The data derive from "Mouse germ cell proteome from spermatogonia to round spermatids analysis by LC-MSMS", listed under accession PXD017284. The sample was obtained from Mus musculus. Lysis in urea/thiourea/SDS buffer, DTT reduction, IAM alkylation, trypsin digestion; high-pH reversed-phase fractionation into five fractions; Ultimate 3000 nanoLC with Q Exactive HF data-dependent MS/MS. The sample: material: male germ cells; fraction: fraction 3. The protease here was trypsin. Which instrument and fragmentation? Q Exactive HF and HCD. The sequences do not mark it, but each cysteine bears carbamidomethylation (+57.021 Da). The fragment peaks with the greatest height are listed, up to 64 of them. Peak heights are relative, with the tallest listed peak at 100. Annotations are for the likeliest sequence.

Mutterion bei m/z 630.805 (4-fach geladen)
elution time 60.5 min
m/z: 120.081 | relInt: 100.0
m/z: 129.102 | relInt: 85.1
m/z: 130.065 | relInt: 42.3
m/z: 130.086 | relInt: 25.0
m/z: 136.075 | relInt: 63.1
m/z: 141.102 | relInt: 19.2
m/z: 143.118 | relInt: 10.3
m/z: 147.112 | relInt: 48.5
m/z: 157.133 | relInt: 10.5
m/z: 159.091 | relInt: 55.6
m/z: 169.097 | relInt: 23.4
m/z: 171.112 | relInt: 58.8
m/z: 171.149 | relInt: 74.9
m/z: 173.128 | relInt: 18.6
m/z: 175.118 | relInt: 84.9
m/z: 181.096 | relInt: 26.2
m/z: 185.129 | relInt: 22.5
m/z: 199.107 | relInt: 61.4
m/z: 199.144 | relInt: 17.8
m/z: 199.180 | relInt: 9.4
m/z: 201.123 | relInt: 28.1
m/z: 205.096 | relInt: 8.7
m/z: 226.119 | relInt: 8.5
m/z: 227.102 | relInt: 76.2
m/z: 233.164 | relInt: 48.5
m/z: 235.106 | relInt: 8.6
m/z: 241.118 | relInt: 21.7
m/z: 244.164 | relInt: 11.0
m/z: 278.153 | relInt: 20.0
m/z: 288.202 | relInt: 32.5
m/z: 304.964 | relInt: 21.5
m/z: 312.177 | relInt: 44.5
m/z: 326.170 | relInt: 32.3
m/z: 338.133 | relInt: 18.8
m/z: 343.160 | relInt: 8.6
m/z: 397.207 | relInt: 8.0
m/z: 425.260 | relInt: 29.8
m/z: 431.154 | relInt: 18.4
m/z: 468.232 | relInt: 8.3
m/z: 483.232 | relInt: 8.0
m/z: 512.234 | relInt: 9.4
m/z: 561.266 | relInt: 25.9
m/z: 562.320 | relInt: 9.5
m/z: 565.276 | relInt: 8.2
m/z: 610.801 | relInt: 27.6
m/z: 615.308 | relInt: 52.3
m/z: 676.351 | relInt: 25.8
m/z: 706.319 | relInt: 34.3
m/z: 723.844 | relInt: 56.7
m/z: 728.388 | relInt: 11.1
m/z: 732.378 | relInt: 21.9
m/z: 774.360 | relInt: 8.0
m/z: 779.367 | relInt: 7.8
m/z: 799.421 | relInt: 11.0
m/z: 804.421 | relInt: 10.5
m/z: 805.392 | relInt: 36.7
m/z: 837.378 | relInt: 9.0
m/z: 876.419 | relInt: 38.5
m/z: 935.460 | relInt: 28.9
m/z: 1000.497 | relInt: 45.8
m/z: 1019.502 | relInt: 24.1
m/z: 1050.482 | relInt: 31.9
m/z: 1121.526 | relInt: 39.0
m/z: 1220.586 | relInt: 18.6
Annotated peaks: 175.118 -> y(1) +R, 312.177 -> y(2) +H, 425.260 -> y(3) +L, 562.320 -> y(4) +H, 676.351 -> y(5) +N, 804.421 -> y(6) +Q, 935.460 -> y(7) +M, 468.232 -> y(7)^2, 1050.482 -> y(8) +D, 1121.526 -> y(9) +A, 561.266 -> y(9)^2, 1220.586 -> y(10) +V, 610.801 -> y(10)^2, 723.844 -> y(12)^2 +PE, 774.360 -> y(13)^2 +T, 706.319 -> b(5), 805.392 -> b(6) +V, 876.419 -> b(7) +A, 326.170 -> internal PEV, 397.207 -> internal PEVA, 431.154 -> internal DEW, 512.234 -> internal PEVAD, 120.081 -> imm F, 159.091 -> imm W
Call: KFDEWVAPTPEVADMQNHLHR - high
Modified residues: none | Molecular formula: C112H166N32O33S | Calculated mass: 2519.2016 Da | Backbone bonds with an ion: 15 of 20 | Protein: Activating signal cointegrator 1 complex subunit 2 (Ascc2, Q91WR3) | Location: 101-121